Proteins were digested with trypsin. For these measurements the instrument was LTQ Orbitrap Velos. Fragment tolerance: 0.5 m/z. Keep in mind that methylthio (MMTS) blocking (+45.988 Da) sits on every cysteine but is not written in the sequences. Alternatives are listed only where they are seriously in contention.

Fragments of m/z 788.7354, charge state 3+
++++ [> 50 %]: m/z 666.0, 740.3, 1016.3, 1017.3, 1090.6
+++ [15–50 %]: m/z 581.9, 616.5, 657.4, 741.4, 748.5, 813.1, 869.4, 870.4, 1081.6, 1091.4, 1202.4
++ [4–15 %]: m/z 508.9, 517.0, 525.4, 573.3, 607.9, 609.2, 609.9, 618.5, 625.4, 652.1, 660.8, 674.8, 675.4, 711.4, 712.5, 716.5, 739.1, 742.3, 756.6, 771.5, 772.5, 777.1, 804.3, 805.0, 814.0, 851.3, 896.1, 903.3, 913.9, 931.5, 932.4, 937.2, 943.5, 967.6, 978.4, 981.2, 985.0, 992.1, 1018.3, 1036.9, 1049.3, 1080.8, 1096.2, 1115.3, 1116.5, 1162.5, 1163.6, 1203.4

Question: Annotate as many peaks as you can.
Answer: 740.3 -> y6, 869.4 -> y7 +E, 1016.3 -> y8 +F, 1115.3 -> y9 +V, 1202.4 -> y10 +S, 896.1 -> y15 2+, 931.5 -> y16 2+ +A, 1090.6 -> y19 2+ +GNF, 711.4 -> b7, 1049.3 -> b10 +PQI, 525.4 -> b10 2+, 1162.5 -> b11 +L, 581.9 -> b11 2+, 625.4 -> b12 2+ +S, 674.8 -> b13 2+ +V, 748.5 -> b14 2+ +F, 813.1 -> b15 2+ +E, 851.3 -> y7-H2O, 616.5 -> b12-H2O 2+, 666.0 -> b13-H2O 2+, 741.4 -> y6 M+1, 870.4 -> y7 M+1, 1017.3 -> y8 M+1, 1116.5 -> y9 M+1, 1163.6 -> b11 M+1, 1203.4 -> y10 M+1

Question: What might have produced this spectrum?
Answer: ALGNFAHPQILSVFEPYFEGK
Assignment confidence: 99%

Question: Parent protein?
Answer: Vitellogenin (BEMITA_LOCUS6365, A0A9P0F443), residues 862 to 882 (not unique: other genes encoding it, 1).

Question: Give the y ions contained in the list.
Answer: y6, y7, y8, y9, y10, y15, y16 and y19.